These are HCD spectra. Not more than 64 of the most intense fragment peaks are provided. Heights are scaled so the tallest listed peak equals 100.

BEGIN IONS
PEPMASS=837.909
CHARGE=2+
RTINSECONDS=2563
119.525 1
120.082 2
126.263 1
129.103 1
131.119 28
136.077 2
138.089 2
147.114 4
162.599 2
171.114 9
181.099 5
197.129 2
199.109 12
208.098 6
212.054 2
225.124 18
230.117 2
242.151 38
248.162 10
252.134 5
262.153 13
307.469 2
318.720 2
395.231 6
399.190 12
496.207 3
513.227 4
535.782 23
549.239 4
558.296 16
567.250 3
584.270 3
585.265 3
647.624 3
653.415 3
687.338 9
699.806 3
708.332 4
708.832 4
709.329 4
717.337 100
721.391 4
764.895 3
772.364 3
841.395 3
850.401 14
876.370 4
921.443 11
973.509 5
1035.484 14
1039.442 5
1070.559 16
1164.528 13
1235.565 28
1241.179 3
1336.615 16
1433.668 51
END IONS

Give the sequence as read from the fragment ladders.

The 2+ precursor ion, m/z 837.909, has neutral mass 1673.803 Da.

y series, read from the C-terminus, beginning at water plus a proton (19.018):
y1 147.114: +128.096 = K
y2 248.162: +101.048 = T
y3 395.231: +147.069 = F
y4 558.296: +163.065 = Y
y5 687.338: +129.042 = E
y6 850.401: +163.063 = Y
y7 921.443: +71.042 = A
y8 1035.484: +114.041 = N
y9 1164.528: +129.044 = E
y10 1235.565: +71.037 = A
y11 1336.615: +101.050 = T
y12 1433.668: +97.053 = P
How far from the last y ion to MH+? 241.14 = a gap consistent with L/I + Q

Sequence with mass gaps: [241.14 Da]PTAENAYEYFTK.

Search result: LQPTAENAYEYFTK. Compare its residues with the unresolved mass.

The gap of 241.14 is LQ, calculated 241.143.
Total: 1673.794 Da calculated, 1673.803 Da from the precursor.

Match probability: 99%
What each peak is: {"y12++": 717.337, "y12": 1433.668, "b2": 242.151, "y10": 1235.565, "b2-NH3": 225.124, "y11": 1336.615, "y4": 558.296, "y8": 1035.484, "y6": 850.401, "y9": 1164.528, "int(PTAE)": 399.190, "int(PT)": 199.109, "y7": 921.443, "y2": 248.162, "y5": 687.338, "int(PT-CO)": 171.114, "y3": 395.231, "int(PT-H2O)": 181.099, "y12-H2O++ 13C2": 709.329, "y12-H2O++ 13C": 708.832, "y1": 147.114, "y12-H2O++": 708.332, "y13-H2O++": 772.364, "int(PTAENA)": 584.270, "immonium Y": 136.077, "immonium F": 120.082, "y1-H2O": 129.103}